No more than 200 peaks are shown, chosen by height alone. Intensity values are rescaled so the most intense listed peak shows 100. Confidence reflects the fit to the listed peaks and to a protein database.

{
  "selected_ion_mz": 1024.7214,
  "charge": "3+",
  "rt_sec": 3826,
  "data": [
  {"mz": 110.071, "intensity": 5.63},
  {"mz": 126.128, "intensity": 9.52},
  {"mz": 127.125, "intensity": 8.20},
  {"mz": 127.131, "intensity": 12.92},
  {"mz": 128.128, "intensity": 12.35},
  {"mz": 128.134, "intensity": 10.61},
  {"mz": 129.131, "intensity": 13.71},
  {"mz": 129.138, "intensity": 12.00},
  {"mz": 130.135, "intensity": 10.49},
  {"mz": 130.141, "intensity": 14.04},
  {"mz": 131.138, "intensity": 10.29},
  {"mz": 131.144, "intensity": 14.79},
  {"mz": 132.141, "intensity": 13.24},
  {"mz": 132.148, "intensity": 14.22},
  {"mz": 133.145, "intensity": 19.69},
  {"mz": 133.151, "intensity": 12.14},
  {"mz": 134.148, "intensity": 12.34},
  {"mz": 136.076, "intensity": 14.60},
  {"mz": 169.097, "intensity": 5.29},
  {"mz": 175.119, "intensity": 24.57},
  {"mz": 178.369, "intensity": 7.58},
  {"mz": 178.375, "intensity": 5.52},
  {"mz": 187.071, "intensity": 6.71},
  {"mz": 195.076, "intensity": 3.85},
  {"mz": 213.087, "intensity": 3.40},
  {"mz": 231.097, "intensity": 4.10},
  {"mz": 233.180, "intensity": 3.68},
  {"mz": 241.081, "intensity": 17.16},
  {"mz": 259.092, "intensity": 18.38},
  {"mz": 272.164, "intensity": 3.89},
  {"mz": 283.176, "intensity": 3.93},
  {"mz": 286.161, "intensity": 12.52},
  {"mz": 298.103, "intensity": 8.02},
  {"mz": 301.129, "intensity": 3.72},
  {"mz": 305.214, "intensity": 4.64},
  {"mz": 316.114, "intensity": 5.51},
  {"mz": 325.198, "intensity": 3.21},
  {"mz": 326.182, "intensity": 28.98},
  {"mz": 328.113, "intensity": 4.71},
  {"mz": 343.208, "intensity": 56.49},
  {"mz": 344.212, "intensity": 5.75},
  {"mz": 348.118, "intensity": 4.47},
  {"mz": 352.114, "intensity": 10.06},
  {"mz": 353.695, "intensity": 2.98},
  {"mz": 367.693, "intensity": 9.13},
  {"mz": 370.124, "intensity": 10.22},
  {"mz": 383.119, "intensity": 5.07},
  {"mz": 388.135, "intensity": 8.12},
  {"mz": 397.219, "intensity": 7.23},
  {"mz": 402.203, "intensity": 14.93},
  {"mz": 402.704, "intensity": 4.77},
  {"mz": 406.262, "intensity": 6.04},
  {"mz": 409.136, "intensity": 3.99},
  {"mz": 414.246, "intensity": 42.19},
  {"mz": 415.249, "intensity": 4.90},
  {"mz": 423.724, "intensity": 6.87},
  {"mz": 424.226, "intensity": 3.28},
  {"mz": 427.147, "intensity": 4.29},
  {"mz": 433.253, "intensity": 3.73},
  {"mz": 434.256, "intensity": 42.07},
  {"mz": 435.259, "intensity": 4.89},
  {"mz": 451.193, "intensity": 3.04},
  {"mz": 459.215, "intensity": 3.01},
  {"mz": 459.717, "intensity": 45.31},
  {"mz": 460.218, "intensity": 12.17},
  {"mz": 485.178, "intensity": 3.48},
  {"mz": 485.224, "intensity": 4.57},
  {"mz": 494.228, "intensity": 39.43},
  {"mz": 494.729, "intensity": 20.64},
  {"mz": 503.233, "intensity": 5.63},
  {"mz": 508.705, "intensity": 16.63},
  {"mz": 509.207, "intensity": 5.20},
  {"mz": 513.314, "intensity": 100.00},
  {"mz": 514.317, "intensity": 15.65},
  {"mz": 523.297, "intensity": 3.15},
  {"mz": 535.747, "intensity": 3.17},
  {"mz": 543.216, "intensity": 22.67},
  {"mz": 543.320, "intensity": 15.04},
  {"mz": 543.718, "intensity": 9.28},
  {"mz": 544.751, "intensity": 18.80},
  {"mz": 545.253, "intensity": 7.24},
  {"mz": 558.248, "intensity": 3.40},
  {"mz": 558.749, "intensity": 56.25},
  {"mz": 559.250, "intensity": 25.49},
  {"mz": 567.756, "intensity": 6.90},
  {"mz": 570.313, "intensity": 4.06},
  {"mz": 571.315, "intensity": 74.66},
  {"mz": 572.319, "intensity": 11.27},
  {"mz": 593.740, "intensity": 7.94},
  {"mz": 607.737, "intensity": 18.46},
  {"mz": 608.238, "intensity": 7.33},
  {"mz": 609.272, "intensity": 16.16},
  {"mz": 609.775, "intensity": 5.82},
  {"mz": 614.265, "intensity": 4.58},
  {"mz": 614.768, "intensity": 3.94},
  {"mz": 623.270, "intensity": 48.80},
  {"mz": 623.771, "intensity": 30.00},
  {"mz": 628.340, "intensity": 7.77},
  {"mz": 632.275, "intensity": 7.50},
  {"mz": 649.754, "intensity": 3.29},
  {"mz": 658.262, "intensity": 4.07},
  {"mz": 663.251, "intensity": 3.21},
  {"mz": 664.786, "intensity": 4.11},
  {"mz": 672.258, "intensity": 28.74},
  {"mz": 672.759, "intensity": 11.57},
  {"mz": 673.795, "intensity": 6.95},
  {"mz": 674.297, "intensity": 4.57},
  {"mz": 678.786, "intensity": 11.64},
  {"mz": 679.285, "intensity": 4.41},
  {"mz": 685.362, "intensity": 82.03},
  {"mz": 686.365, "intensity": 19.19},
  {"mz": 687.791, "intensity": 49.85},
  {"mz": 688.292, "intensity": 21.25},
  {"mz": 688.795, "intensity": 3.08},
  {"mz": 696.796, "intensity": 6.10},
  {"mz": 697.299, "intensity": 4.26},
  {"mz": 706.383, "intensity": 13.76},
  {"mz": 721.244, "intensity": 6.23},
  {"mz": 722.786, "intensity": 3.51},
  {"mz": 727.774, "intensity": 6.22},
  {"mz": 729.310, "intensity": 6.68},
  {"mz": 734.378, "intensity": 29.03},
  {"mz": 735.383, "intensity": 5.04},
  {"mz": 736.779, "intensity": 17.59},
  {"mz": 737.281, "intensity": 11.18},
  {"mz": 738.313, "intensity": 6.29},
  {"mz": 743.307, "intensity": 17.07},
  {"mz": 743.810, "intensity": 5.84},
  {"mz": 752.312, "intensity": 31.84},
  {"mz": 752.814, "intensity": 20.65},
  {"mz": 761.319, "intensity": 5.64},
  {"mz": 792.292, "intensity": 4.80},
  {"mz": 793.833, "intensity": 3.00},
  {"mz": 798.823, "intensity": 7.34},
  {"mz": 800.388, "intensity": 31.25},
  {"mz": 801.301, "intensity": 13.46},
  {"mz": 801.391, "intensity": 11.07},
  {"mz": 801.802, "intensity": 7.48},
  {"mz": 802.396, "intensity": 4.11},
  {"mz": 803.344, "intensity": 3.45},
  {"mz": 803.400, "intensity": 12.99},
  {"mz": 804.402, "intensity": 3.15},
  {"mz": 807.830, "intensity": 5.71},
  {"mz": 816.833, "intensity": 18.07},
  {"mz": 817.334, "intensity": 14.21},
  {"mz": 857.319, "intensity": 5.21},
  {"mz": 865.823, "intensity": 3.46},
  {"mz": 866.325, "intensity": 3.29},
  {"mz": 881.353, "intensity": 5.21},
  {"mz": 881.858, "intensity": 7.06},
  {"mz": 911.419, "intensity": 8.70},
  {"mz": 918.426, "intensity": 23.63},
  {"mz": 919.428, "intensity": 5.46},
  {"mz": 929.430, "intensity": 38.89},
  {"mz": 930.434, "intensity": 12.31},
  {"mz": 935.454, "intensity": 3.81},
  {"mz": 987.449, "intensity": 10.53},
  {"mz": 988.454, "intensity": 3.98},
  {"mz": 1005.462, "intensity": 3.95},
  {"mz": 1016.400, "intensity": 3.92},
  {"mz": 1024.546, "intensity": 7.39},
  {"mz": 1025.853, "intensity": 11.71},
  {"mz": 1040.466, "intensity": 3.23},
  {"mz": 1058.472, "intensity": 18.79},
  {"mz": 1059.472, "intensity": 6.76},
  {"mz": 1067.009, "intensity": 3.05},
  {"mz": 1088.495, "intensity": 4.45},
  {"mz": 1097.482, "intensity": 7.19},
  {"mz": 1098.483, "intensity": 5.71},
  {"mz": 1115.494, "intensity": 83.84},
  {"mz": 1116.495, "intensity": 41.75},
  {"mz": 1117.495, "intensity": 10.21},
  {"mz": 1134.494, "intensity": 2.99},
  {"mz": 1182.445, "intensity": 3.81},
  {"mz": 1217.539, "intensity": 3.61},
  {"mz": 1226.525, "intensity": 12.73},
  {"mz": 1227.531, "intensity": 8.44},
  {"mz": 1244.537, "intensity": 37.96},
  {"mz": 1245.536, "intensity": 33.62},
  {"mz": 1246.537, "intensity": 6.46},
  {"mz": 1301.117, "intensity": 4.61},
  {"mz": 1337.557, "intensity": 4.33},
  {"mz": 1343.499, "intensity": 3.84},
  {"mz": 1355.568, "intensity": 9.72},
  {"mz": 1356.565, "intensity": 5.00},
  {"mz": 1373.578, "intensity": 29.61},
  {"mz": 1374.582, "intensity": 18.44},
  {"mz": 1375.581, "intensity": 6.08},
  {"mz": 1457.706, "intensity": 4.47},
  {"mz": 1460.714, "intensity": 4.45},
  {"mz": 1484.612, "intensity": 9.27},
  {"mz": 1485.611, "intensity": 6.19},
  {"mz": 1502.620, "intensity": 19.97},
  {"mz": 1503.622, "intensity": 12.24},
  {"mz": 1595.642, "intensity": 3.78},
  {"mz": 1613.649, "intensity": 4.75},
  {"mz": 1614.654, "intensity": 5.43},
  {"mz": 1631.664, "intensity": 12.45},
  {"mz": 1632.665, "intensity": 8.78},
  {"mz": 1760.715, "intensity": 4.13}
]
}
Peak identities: 110.071 -> imm. H; 126.128 -> tag reporter; 127.125 -> tag reporter; 127.131 -> tag reporter; 128.128 -> tag reporter; 128.134 -> tag reporter; 129.131 -> tag reporter; 129.138 -> tag reporter; 130.135 -> tag reporter; 130.141 -> tag reporter; 131.138 -> tag reporter; 131.144 -> tag reporter; 132.141 -> tag reporter; 132.148 -> tag reporter; 133.145 -> tag reporter; 133.151 -> tag reporter; 134.148 -> tag reporter; 136.076 -> imm. Y; 169.097 -> int AP; 175.119 -> y1; 187.071 -> int EG; 231.097 -> int EE-CO; 241.081 -> int EE-H2O; 259.092 -> int EE; 286.161 -> b2++; 298.103 -> int EEG-H2O; 301.129 -> int HY; 305.214 -> tag ion; 316.114 -> int EEG; 325.198 -> y3-H2O; 326.182 -> y3-NH3; 343.208 -> y3; 344.212 -> y3 13C; 367.693 -> b3++; 370.124 -> int EEE-H2O; 388.135 -> int EEE; 397.219 -> y4-NH3; 402.203 -> b4-H3PO4++; 402.704 -> b4-H3PO4++ 13C; 406.262 -> a1; 414.246 -> y4; 415.249 -> y4 13C; 434.256 -> b1; 435.259 -> b1 13C; 451.193 -> b4++; 459.717 -> b5-H3PO4++; 460.218 -> b5-H3PO4++ 13C; 508.705 -> b5++; 509.207 -> b5++ 13C; 513.314 -> y5; 514.317 -> y5 13C; 543.216 -> b6-H3PO4++; 543.320 -> a2; 543.718 -> b6-H3PO4++ 13C; 558.248 -> y11++; 571.315 -> b2; 572.319 -> b2 13C; 607.737 -> b7-H3PO4++; 608.238 -> b7-H3PO4++ 13C; 628.340 -> y6; 672.258 -> b8-H3PO4++; 672.759 -> b8-H3PO4++ 13C; 678.786 -> y13-NH3++; 679.285 -> y13-NH3++ 13C; 685.362 -> y7; 686.365 -> y7 13C; 706.383 -> a3; 721.244 -> b8++; 734.378 -> b3; 735.383 -> b3 13C; 736.779 -> b9-H3PO4++; 737.281 -> b9-H3PO4++ 13C; 743.307 -> y14-NH3++; 743.810 -> y14-NH3++ 13C; 800.388 -> y8; 801.301 -> b10-H3PO4++; 801.391 -> y8 13C; 801.802 -> b10-H3PO4++ 13C; 802.396 -> y8 13C2; 803.400 -> b4-H3PO4; 804.402 -> b4-H3PO4 13C; 807.830 -> y15-NH3++; 865.823 -> b11-H3PO4++; 866.325 -> b11-H3PO4++ 13C; 911.419 -> y9-H2O; 918.426 -> b5-H3PO4; 919.428 -> b5-H3PO4 13C; 929.430 -> y9; 930.434 -> y9 13C; 1016.400 -> b5; 1040.466 -> y10-H2O; 1058.472 -> y10; 1059.472 -> y10 13C; 1097.482 -> y11-H2O; 1098.483 -> y11-H2O 13C; 1115.494 -> y11; 1116.495 -> y11 13C; 1117.495 -> y11 13C2; 1226.525 -> y12-H2O; 1227.531 -> y12-H2O 13C; 1244.537 -> y12; 1245.536 -> y12 13C; 1246.537 -> y12 13C2; 1343.499 -> b8-H3PO4; 1355.568 -> y13-H2O; 1356.565 -> y13-H2O 13C; 1373.578 -> y13; 1374.582 -> y13 13C; 1375.581 -> y13 13C2; 1484.612 -> y14-H2O; 1485.611 -> y14-H2O 13C; 1502.620 -> y14; 1503.622 -> y14 13C; 1613.649 -> y15-H2O; 1614.654 -> y15-H2O 13C; 1631.664 -> y15; 1632.665 -> y15 13C; 1760.715 -> y16
Ranked matches:
#1 [TMTpro]-EHYS[Phospho]DS[Phospho]EEEEEEGEEDGDVAPAR, secure, 99%
Formula: C112[13C]7H177N29[15N]2O60P2 | Matched intensity: 71% | Bonds covered: 20 of 22 | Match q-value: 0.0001 | Source protein: Inner nuclear membrane protein Man1 (Lemd3, Q9WU40) | Position in protein: 258-280 | Species: Mus musculus | Neutral mass: 3071.142 Da | Order not shown by the fragments: S6-E7, P21-A22

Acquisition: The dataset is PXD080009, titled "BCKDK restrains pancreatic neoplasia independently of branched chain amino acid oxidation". Sample source (organism): Mus musculus. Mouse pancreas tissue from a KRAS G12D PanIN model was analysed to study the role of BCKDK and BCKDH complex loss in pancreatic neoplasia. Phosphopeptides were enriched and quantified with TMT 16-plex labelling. Experimental condition: material: pancreas tissue; extract: phosphopeptide enrichment (Fe-NTA). Protein cleavage by trypsin. Fragment spectra were generated by HCD and measured on Orbitrap Fusion Lumos.